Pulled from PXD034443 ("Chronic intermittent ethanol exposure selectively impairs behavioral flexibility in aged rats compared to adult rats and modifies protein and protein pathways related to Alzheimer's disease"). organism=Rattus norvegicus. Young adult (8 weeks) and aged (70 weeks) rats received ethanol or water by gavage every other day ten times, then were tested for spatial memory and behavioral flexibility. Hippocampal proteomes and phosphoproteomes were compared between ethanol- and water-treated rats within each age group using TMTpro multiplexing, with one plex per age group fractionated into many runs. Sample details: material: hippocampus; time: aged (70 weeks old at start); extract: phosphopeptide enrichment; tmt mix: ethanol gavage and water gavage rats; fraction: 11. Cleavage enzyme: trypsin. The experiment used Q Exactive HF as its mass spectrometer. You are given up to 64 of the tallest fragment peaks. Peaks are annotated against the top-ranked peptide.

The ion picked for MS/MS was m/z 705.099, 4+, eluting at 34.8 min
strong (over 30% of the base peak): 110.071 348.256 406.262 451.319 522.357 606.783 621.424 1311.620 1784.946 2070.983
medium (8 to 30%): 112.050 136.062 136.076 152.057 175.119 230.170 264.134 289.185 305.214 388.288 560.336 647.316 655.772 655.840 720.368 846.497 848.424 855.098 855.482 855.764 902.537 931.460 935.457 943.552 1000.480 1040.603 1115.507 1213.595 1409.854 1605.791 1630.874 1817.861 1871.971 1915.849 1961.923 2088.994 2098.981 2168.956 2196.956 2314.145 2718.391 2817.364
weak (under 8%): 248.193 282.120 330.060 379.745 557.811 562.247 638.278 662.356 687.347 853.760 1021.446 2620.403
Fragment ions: 522.357 -> y2, 110.071 -> Imm-H, 406.262 -> b1, 621.424 -> y3, 451.319 -> y1, 1784.946 -> y15-98, 1961.923 -> b17-98, 720.368 -> b4, 2817.364 -> precursor, 2168.956 -> a18, 560.336 -> b3, 935.457 -> b6, 2196.956 -> b18, 1817.861 -> b15-98, 2314.145 -> y20-98, 902.537 -> y6, 1605.791 -> b13-98, 2098.981 -> b18-98, 848.424 -> b5, 305.214 -> whole tag, 1871.971 -> y16-98, 1630.874 -> y13-98, 1915.849 -> b15, 379.745 -> y4^2+, 557.811 -> y8^2+, 282.120 -> internal SGH, 1021.446 -> b17-18^2+
Match: (tmtpro)-TPGC(cam)QSPGPGHRS(ph)PDSGHVAK(tmtpro)
How sure: 99%
Modifications: a TMTpro tag on the N-terminus, carbamidomethylation on C4, phosphorylation on S13 and a TMTpro tag on K21 | Calculated mass: 2816.3675 Da | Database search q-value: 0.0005 | Protein: Axin-1 (Axin1, O70239) | Location: 480-500 | Taxon: Rattus norvegicus